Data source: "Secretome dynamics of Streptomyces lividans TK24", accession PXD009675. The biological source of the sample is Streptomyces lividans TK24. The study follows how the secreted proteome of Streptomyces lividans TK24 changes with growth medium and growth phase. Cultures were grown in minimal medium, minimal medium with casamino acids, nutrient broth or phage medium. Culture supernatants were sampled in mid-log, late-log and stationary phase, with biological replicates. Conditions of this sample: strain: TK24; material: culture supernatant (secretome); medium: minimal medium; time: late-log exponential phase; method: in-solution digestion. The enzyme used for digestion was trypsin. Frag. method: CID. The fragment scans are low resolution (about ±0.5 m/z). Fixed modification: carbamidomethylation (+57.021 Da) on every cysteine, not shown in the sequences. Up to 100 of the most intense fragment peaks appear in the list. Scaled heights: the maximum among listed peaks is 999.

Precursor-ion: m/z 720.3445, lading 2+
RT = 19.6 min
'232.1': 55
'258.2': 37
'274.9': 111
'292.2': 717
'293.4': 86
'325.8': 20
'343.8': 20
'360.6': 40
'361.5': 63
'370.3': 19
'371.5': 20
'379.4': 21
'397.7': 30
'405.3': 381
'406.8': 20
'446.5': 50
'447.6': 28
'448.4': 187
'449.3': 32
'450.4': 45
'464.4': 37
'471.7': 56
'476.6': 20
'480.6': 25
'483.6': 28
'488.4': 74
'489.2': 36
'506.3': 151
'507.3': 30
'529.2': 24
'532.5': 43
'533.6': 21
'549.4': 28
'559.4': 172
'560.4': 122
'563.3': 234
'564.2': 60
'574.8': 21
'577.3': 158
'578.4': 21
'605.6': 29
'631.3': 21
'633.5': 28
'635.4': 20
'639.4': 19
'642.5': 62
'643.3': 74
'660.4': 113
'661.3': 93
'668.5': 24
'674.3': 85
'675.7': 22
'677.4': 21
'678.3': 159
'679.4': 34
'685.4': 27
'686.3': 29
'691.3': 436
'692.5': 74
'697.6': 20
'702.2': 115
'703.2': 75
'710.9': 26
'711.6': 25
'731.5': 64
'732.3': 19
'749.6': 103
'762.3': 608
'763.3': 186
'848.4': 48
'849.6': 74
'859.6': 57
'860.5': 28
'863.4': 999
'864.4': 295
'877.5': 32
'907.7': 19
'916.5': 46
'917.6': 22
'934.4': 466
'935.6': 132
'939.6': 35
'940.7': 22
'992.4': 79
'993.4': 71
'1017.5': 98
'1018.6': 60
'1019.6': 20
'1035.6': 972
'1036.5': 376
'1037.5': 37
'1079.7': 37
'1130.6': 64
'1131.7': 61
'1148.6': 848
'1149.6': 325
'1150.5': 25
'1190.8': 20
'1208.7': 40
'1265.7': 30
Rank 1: YQITATAQDSEGR (99%)
Formula: C59H94N18O24; Explained intensity: 78%; Bond coverage: 10 of 12; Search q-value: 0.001; Protein's organism: Streptomyces lividans; Stretches of unproven order: Y1-Q2, S10-E11
Peak identities: 232.1 is y2, 292.2 is b2, 405.3 is b3, 448.4 is y4, 449.3 is y4 isotope, 506.3 is b4, 507.3 is b4 isotope, 559.4 is b5-H2O, 563.3 is y5, 564.2 is y5 isotope, 574.8 is y11²⁺, 577.3 is b5, 578.4 is b5 isotope, 660.4 is b6-H2O, 674.3 is y6-NH3, 678.3 is b6, 679.4 is b6 isotope, 691.3 is y6, 692.5 is y6 isotope, 731.5 is b7-H2O, 749.6 is b7, 762.3 is y7, 763.3 is y7 isotope, 863.4 is y8, 864.4 is y8 isotope, 877.5 is b8, 934.4 is y9, 935.6 is y9 isotope, 992.4 is b9, 1017.5 is y10-H2O, 1018.6 is y10-H2O isotope, 1035.6 is y10, 1036.5 is y10 isotope, 1130.6 is y11-H2O, 1148.6 is y11, 1149.6 is y11 isotope, 1208.7 is b11, 1265.7 is b12